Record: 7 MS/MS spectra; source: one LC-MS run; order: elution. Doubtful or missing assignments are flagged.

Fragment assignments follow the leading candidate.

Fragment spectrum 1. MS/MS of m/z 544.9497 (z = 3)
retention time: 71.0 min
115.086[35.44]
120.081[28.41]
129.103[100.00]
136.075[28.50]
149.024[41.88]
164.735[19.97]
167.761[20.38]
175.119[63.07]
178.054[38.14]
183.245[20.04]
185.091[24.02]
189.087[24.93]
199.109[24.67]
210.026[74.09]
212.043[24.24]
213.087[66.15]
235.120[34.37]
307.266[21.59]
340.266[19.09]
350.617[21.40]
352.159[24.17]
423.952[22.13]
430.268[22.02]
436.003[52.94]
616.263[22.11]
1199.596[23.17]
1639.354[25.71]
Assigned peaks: no assignments
ID: unidentified

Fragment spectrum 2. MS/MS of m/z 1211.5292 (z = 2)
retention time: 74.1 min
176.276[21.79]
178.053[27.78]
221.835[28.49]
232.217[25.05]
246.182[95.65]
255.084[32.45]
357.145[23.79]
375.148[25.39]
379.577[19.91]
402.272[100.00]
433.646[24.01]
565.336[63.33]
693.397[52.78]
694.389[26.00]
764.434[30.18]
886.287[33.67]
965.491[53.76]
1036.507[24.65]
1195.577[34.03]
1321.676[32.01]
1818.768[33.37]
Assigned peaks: no assignments
ID: unassigned

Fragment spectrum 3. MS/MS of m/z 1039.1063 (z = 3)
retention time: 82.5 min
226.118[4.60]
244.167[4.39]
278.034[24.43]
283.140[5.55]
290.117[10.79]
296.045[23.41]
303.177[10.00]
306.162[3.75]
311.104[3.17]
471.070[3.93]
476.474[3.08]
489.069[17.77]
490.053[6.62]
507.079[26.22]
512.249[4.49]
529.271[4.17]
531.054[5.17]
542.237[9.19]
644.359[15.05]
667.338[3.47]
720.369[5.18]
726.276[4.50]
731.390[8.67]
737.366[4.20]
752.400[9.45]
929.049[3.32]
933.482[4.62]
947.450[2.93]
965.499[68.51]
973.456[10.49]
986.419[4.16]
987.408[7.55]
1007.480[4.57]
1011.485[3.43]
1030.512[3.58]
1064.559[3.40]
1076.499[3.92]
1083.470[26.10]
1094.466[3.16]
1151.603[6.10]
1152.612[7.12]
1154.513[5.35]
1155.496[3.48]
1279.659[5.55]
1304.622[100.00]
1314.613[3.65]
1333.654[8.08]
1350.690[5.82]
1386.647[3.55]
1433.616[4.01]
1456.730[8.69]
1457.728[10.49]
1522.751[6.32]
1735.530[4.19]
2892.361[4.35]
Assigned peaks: no assignments
ID: unidentified

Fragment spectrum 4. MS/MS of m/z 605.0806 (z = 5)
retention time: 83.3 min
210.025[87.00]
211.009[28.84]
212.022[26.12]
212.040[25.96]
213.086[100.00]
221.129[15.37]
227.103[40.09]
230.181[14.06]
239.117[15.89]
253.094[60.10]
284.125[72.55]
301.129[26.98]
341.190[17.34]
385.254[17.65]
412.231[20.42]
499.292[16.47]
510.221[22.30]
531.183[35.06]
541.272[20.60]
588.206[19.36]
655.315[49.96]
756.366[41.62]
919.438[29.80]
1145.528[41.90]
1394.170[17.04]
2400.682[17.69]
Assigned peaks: 341.190 = y_3, 412.231 = y_4, 541.272 = y_5, 655.315 = y_6, 756.366 = y_7, 919.438 = y_8, 1145.528 = y_10, 253.094 = b_2, 284.125 = PDA internal, 510.221 = PDAPE internal
ID: HDYNGPSHRAPITFPDAPEYTNEAGHK
How sure: 90%
Chemical formula: C133H189N39O43
Error: -4.5 ppm
Matched intensity: 43%

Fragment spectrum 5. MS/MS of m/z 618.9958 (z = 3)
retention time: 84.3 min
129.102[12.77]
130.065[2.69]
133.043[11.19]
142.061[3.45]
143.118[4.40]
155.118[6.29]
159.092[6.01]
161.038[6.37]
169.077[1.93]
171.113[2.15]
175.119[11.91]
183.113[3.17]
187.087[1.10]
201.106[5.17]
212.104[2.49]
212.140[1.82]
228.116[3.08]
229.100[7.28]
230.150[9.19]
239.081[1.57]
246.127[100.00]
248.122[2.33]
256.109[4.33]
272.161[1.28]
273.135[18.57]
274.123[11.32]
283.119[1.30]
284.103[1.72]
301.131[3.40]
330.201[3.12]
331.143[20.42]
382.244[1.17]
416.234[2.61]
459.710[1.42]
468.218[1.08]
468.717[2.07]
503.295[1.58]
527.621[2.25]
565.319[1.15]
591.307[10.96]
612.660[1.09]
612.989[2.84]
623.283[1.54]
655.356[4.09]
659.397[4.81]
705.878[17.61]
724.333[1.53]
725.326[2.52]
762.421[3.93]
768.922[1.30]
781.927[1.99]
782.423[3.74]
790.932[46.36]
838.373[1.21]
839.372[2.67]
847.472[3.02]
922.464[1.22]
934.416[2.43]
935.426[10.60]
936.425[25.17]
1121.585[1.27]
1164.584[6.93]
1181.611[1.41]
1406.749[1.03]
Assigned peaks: no assignments
ID: unidentified

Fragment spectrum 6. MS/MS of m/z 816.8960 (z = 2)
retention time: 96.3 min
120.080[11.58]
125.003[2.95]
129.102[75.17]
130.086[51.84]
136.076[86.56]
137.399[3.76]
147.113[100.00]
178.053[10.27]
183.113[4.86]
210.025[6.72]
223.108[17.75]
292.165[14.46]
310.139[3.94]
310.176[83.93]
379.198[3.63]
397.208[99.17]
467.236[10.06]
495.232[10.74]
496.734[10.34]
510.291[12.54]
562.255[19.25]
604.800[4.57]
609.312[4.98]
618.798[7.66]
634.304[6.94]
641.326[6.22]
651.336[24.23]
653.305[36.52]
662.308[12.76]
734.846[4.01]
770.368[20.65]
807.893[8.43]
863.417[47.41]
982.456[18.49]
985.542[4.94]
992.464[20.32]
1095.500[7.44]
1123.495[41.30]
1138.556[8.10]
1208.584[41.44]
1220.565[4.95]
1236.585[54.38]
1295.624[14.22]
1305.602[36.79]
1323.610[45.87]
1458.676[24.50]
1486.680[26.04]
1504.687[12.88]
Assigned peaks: no assignments
ID: unidentified

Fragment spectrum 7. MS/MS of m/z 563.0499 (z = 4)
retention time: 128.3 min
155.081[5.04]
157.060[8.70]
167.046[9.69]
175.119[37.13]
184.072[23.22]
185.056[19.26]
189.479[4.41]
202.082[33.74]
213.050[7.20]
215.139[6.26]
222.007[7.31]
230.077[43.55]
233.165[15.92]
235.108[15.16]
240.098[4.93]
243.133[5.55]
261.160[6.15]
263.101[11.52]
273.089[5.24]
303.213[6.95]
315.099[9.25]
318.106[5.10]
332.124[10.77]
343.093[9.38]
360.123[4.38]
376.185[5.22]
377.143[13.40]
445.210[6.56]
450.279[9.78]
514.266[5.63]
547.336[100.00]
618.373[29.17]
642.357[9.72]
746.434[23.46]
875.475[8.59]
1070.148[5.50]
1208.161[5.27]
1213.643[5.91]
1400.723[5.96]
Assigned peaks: no assignments
ID: unassigned

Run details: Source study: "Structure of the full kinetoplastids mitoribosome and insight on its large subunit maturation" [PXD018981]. Organisms in this study: Leishmania tarentolae and Trypanosoma cruzi cruzi. The digestion used trypsin. Data were collected with HCD fragmentation on Q Exactive.